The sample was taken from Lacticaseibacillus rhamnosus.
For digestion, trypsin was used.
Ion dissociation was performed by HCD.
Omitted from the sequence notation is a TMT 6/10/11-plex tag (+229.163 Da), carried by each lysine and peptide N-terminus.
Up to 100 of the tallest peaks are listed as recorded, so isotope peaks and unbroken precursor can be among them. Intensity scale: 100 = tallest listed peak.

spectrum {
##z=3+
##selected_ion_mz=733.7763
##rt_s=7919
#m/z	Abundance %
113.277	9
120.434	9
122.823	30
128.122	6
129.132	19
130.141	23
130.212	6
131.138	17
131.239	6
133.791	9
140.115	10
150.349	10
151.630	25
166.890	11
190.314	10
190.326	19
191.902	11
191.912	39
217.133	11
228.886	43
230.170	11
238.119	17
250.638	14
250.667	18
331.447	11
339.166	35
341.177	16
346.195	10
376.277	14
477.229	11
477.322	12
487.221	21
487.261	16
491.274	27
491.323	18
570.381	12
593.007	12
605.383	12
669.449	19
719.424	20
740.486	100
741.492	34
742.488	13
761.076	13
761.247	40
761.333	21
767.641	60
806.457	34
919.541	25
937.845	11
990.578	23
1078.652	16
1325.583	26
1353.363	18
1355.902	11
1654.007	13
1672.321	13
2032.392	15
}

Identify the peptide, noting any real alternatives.
ILNVAPSATLALSNQTK
Assignment confidence: 99%
Competing matches: none in contention

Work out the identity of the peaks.
tag reporter (128.122), tag reporter (129.132), tag reporter (130.141), tag reporter (131.138), intact tag (230.170), y1 (376.277), y2 (477.322), b3 (570.381), y3 (605.383), b4 (669.449), y4 (719.424), b5 (740.486), b5 isotope (741.492), y5 (806.457), y6 (919.541), y7 (990.578), b9-H2O (1078.652)

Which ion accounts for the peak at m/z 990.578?
At m/z 990.578: y7, corresponding to the last 7 residues (ALSNQTK), charge 1+.

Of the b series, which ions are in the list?
b3, b4 and b5.